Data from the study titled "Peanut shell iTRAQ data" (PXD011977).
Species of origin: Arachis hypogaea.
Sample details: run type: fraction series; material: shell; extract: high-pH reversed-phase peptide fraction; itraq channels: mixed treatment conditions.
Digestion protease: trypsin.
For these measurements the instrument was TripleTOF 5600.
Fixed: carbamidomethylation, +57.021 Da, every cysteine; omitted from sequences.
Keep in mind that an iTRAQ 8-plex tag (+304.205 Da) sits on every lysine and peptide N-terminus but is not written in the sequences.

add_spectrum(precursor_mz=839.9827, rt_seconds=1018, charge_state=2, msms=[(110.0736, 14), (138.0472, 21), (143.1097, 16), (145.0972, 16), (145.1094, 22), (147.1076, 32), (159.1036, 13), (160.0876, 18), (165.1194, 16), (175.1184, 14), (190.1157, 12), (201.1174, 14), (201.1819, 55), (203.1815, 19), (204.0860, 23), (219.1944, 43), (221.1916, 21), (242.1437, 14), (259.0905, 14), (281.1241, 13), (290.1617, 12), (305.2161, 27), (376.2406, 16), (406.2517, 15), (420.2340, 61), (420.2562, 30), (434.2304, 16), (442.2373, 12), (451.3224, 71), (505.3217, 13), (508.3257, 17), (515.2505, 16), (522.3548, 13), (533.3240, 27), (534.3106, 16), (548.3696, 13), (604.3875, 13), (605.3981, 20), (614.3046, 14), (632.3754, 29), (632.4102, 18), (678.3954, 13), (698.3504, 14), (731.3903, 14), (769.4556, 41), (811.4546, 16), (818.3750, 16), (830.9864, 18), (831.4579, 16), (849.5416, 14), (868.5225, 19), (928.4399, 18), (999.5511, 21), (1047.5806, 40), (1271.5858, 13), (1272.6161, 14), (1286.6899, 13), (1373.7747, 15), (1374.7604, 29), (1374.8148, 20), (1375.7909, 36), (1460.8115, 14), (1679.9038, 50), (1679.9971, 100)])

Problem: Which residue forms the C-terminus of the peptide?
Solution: K, lysine.

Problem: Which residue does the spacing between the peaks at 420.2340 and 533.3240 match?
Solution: That is a gap of 113.0900, so it matches leucine or isoleucine (L/I) (residue mass 113.0841).

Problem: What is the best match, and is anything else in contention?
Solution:
1. DLVHVMASAK [0.99]

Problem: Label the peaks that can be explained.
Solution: Imm-H = 110.0736 | b(1) = 420.2340 | y(1) = 451.3224 | a(2) = 505.3217 | y(2) = 522.3548 | b(2) = 533.3240 | a(3) = 604.3875 | b(4) = 769.4556 | y(5) = 811.4546 | prec-18(2+) = 830.9864 | b(5) = 868.5225 | b(6) = 999.5511 | y(7) = 1047.5806

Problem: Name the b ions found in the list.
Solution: b1, b2, b4, b5 and b6.

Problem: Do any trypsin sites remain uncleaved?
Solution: No missed cleavages.

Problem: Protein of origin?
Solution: Ketose-bisphosphate aldolase class-II family protein (DS421_19g645800, A0A6B9V6H0), residues 1348 to 1357.

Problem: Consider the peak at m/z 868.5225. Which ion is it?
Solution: The identity of the m/z 868.5225 peak is b(5): the first 5 residues (DLVHV), charge 1+.